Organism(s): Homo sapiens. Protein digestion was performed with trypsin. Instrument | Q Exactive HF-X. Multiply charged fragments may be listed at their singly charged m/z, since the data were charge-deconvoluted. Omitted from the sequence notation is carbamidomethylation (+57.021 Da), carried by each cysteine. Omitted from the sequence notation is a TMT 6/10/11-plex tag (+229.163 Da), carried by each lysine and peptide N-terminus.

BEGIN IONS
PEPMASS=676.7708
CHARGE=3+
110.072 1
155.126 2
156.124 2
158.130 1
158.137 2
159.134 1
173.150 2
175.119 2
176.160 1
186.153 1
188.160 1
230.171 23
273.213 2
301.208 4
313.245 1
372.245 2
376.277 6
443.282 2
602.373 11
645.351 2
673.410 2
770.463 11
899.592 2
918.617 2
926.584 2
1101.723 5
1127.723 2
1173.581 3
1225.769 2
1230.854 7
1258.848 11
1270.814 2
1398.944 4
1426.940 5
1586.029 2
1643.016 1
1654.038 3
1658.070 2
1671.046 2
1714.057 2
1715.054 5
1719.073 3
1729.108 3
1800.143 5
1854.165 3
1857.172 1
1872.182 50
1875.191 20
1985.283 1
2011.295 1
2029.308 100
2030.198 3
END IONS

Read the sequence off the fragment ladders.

With a charge of 3+, the precursor at m/z 676.7708 amounts to 2027.291 Da as a neutral molecule.

We read the y series from the C-terminus, starting from water plus a proton (19.018):
y1 376.277: +357.259 = K(+229.16)
y3 602.373: +226.096 = a gap (could be E + P, in either order)
y4 673.410: +71.037 = A
y5 770.463: +97.053 = P
y6 1127.723: +357.260 = K(+229.16)
y8 1586.029: +458.306 = a gap (could be K(+229.16) + T, in either order)
Subtract the last y ion from the whole peptide (MH+): 442.27 = a gap (could be G + R, or N + V, after taking off the terminal +229.16, in either order)

b ions in order from the N-terminus, measured from a proton (1.007):
b1 301.208: +300.201 = A with the terminal +229.16
b2 372.245: +71.037 = A
b3 443.282: +71.037 = A
b 1258.848: +815.566 = residues not identified by this step
b 1426.940: +168.092 = a gap (could be A + P, in either order)
Mass difference, last b ion to MH+ minus H2O: 583.35 = residues not identified by this step

From these steps alone: AAA<458.306>KPA<226.096>K.

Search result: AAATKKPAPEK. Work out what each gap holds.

- TK[TMT6plex]: calculated 458.306, observed 458.306
- PE: calculated 226.095, observed 226.096
Peptide mass: 2027.291 Da (calculated).

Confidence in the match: 99%
Ions assigned:
tag ion 230.171
y5 770.463
b6 1258.848
y3 602.373
a6 1230.854
y1 376.277
b8 1426.940
a8 1398.944
b1 301.208
y6 1127.723
a1 273.213
b2 372.245
y8 1586.029
b3 443.282
y4 673.410